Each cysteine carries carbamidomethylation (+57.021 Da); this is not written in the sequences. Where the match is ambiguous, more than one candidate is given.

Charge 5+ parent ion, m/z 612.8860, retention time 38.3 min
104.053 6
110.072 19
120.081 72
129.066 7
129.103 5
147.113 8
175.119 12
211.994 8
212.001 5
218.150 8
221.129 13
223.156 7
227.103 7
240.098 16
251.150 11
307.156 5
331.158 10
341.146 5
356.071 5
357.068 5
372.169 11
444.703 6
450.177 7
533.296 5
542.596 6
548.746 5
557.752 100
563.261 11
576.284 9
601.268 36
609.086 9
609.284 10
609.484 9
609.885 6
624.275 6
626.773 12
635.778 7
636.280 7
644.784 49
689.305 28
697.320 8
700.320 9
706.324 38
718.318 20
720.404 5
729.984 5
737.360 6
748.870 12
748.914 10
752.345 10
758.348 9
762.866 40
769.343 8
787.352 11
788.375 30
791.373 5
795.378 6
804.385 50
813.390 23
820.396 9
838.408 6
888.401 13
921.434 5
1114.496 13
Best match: ERANSMVPSHSTGGLTFSSPETSHICDR, 0.99
Modified residues: only the fixed ones | Protein: ERI1 exoribonuclease 2 (ERI2, A8K979) | Protein's organism: Homo sapiens
Peak identities: 175.119 is y1, 450.177 is y3, 563.261 is y4, 700.320 is y5, 787.352 is y6, 888.401 is y7, 444.703 is y7^2, 1114.496 is y9, 557.752 is y9^2, 372.169 is y9^3, 601.268 is y10^2, 644.784 is y11^2, 718.318 is y12^2, 758.348 is y21^3, 791.373 is y22^3, 689.305 is b6, 788.375 is b7, 706.324 is b14^2, 762.866 is b15^2, 813.390 is b16^2, 542.596 is b16^3, 769.343 is y6-H2O, 548.746 is y9-H2O^2, 635.778 is y11-H2O^2, 697.320 is b14-H2O^2, 804.385 is b16-H2O^2, 921.434 is b18-H2O^2, 609.284 is precursor-H2O^5, 609.484 is precursor-NH3^5, 223.156 is internal-HI-CO, 227.103 is internal-PE, 251.150 is internal-HI, 104.053 is Imm-M, 110.072 is Imm-H, 120.081 is Imm-F, 636.280 is y11-H2O^2+i

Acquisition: The sample material stems from Homo sapiens. Sample conditions: strain: U2OS; material: cells; method: Q Exactive HF; fraction: F4. The protease used was trypsin. The fragmentation method was HCD.